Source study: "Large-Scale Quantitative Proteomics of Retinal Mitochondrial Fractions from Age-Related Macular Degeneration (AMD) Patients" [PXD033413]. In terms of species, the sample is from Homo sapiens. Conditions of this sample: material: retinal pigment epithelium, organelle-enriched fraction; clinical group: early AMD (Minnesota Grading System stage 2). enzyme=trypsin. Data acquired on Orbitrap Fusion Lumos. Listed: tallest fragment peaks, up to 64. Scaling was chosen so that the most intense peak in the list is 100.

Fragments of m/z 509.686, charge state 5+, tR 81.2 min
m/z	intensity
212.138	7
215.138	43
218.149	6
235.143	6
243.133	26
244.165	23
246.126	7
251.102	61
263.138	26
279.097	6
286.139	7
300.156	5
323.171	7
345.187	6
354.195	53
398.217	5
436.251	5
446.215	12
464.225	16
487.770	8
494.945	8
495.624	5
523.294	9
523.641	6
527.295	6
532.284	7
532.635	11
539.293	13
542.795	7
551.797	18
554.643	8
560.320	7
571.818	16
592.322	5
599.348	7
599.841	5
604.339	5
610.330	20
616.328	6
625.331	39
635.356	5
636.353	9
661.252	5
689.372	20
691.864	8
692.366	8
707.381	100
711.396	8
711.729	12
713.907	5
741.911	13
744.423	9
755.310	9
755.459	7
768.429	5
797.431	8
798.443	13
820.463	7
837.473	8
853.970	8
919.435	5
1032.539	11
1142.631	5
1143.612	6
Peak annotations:
* 244.17 = y2
* 539.29 = y5
* 610.33 = y6
* 707.38 = y7
* 354.20 = y7²⁺
* 820.46 = y8
* 523.29 = y10²⁺
* 1142.63 = y11
* 571.82 = y11²⁺
* 635.36 = y17³⁺
* 711.40 = y19³⁺
* 243.13 = b2
* 300.16 = b3
* 592.32 = y6-H2O
* 689.37 = y7-H2O
* 345.19 = y7-H2O²⁺
* 741.91 = b13-NH3²⁺
* 853.97 = b15-H2O²⁺
* 215.14 = a2
* 286.14 = GLD internal
* 323.17 = PPQ internal
* 398.22 = IHF internal
* 436.25 = PPQL internal
* 464.23 = PAGHT internal
* 711.73 = y19³⁺ isotope
Best hit: IEGLDIHFIHVKPPQLPAGHTPK [99%]
Backbone bonds with an ion: 11 of 22
Protein match: Epoxide hydrolase 1 (EPHX1, P07099)
Species: Homo sapiens
Neutral mass: 2543.394 Da
Order not fixed by the main ion series: I1-E2, D5-I6, H7-K12, P14-Q15, G19-T21, P22-K23